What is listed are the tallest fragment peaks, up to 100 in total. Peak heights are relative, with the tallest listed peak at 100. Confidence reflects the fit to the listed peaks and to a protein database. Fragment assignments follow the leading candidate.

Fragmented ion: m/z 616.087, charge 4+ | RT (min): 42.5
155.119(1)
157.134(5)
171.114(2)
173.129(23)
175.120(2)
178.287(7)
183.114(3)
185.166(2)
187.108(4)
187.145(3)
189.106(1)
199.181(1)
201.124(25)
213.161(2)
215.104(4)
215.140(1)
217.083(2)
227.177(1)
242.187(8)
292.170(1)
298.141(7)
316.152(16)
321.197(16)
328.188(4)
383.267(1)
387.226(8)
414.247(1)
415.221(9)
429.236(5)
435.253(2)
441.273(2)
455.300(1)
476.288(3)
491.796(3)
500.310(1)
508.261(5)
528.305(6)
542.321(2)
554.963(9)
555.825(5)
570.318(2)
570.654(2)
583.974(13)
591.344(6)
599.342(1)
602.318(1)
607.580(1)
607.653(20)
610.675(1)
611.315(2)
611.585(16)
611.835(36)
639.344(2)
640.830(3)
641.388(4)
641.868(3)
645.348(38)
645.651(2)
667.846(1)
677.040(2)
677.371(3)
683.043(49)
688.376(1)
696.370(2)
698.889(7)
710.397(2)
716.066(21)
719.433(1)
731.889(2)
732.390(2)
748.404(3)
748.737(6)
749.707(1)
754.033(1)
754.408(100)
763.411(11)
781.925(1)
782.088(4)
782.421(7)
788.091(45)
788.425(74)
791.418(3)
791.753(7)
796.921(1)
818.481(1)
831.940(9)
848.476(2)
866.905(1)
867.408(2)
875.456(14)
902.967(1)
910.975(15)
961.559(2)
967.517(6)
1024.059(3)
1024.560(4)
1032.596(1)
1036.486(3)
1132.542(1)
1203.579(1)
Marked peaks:
175.120: y1 +R
414.247: y4 +PAA
321.197: y6++ +AR
435.253: y8++ +ID
491.796: y9++ +I
555.825: y10++ +Q
591.344: y11++ +A
641.868: y12++ +T
698.889: y13++ +N
763.411: y14++ +E
831.940: y15++ +H
554.963: y15+++
875.456: y16++ +S
583.974: y16+++
607.653: y17+++ +A
967.517: y18++ +L
645.348: y18+++
1024.059: y19++ +L
683.043: y19+++
716.066: y20+++ +V
754.408: y21+++ +D
788.091: y22+++ +T
201.124: b2 +VT
316.152: b3 +D
415.221: b4 +V
528.305: b5 +L
641.388: b6 +L
640.830: b12++
796.921: b15++ +AQI
910.975: b17++ +ID
183.114: b2-H2O
298.141: b3-H2O
173.129: a2
387.226: a4
500.310: a5
611.585: precursor-H2O++++
611.835: precursor-NH3++++
185.166: internal-VL-CO
187.108: internal-DV-CO
199.181: internal-LL-CO
213.161: internal-VL
215.104: internal-DV
217.083: internal-TD
227.177: internal-LL
328.188: internal-DVL
429.236: internal-TDVL
441.273: internal-DVLL
788.425: y22+++ iso1
1024.560: y19++ iso1
Shortlist:
1. VTDVLLASHENTAQIIDARPAAR	99%
Formula: C105H177N33O35 | Cleavages seen: 18 of 22 | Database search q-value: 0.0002 | Species: Escherichia coli | Order not shown by the fragments: I16-D17, A18-R19, P20-A22

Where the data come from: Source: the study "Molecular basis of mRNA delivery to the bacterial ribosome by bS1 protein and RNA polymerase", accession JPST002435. The sample was taken from Escherichia coli. Conditions of this sample: fraction: peptide SEC fraction 8. The protein sample was treated with trypsin for digestion. Peptides were fragmented with HCD and the spectra were recorded on Orbitrap Fusion Lumos.